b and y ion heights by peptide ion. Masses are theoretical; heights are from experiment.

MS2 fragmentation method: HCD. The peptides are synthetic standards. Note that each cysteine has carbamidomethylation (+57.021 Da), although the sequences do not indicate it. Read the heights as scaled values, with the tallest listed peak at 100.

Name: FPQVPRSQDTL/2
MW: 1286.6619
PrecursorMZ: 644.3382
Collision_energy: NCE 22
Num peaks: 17
132.102 2 y_1
233.150 4 y_2
245.128 14 b_2
373.187 15 b_3
470.754 2 b_8 2+
472.255 43 b_4
522.278 15 y_9 2+
528.267 15 b_9 2+
570.804 100 y_10 2+
578.791 46 b_10 2+
719.368 2 y_6
816.421 72 y_7
915.489 16 y_8
940.500 2 b_8
1043.548 20 y_9
1055.527 3 b_9
1140.601 2 y_10

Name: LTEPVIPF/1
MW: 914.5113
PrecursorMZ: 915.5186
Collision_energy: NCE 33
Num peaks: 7
215.139 10 b_2
263.139 100 y_2
344.182 25 b_3
376.223 26 y_3
441.234 27 b_4
540.303 66 b_5
653.387 27 b_6

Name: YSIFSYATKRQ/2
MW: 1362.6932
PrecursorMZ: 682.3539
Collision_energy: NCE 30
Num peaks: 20
147.076 3 y_1
251.103 38 b_2
303.178 11 y_2
364.187 13 b_3
383.714 3 y_6 2+
427.230 14 y_7 2+
431.272 8 y_3
500.764 45 y_8 2+
511.255 4 b_4
532.320 21 y_4
557.306 45 y_9 2+
600.822 40 y_10 2+
603.357 44 y_5
609.319 14 b_10 2+
766.421 43 y_6
853.453 100 y_7
1000.521 88 y_8
1113.605 16 y_9
1200.637 8 y_10
1217.631 2 b_10

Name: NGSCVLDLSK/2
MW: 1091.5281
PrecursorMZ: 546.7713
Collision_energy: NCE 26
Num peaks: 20
147.113 13 y_1
172.072 54 b_2
234.145 31 y_2
259.104 26 b_3
347.229 26 y_3
417.723 29 y_7 2+
419.134 7 b_4
461.239 16 y_8 2+
462.256 49 y_4
489.750 12 y_9 2+
518.203 6 b_5
575.340 93 y_5
631.287 3 b_6
674.408 69 y_6
746.314 6 b_7
834.439 100 y_7
859.398 4 b_8
921.471 53 y_8
946.430 2 b_9
978.492 23 y_9